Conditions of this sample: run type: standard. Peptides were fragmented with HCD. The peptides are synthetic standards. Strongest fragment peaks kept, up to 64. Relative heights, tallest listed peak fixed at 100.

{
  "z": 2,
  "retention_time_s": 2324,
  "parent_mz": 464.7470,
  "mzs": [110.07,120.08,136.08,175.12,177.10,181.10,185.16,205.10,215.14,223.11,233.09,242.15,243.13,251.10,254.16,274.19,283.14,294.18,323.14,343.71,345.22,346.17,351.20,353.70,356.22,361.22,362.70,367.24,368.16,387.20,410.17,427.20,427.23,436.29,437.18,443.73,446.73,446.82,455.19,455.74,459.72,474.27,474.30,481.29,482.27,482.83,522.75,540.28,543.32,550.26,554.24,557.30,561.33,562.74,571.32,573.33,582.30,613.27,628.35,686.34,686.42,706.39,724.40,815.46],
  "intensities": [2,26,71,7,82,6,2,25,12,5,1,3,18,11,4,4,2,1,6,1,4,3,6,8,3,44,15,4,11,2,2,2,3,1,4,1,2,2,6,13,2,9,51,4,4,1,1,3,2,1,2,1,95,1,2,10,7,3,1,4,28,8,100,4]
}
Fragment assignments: 175.12 y1 | 274.19 y2 | 361.22 y3 | 474.30 y4 | 561.33 y5 | 724.40 y6 | 362.70 y6^2+ | 205.10 b2 | 368.16 b3 | 455.19 b4 | 543.32 y5-H2O | 706.39 y6-H2O | 353.70 y6-H2O^2+ | 427.23 y7-H2O^2+ | 437.18 b4-H2O | 550.26 b5-H2O | 177.10 a2 | 427.20 a4 | 455.74 p-H2O^2+ | 223.11 int YS-CO | 233.09 int YS-H2O | 251.10 int YS | 120.08 imm F | 136.08 imm Y
Best candidate: GFYSLSVR
Assignment confidence: 0.99
Formula: C43H65N11O12